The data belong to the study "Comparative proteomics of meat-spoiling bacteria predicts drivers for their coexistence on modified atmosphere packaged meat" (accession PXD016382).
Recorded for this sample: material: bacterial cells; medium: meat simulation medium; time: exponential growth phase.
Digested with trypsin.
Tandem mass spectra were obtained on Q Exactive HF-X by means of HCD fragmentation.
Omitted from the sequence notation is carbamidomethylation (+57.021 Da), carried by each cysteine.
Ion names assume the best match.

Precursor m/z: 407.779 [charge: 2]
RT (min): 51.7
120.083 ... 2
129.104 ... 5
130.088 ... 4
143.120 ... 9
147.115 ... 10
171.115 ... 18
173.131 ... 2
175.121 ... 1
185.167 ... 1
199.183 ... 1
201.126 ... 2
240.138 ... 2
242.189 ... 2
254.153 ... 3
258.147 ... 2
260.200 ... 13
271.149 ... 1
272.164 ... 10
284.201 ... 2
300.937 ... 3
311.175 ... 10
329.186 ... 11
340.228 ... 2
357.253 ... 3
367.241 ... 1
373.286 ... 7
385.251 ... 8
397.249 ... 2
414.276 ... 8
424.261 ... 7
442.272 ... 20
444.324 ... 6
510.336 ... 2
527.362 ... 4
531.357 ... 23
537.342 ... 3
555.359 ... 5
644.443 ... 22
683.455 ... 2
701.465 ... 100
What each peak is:
- 147.12: y1
- 260.20: y2
- 373.29: y3
- 444.32: y4
- 531.36: y5
- 644.44: y6
- 701.47: y7
- 171.12: b2
- 284.20: b3
- 442.27: b5
- 555.36: b6
- 129.10: y1-H2O
- 130.09: y1-NH3
- 242.19: y2-H2O
- 683.46: y7-H2O
- 424.26: b5-H2O
- 537.34: b6-H2O
- 143.12: a2
- 414.28: a5
- 527.36: a6
- 173.13: int. LS-CO
- 201.13: int. LS
- 240.14: int. GLS-H2O
- 254.15: int. LSA-H2O
- 258.15: int. GLS
- 272.16: int. LSA
- 329.19: int. GLSA
- 385.25: int. LSAL
Ranking:
1. IGLSALIK | very high
Mods: none
Chemical formula: C38H71N9O10
Monoisotopic mass: 813.5324 Da
Share of listed intensity explained: 91%
Protein's organism: Carnobacterium maltaromaticum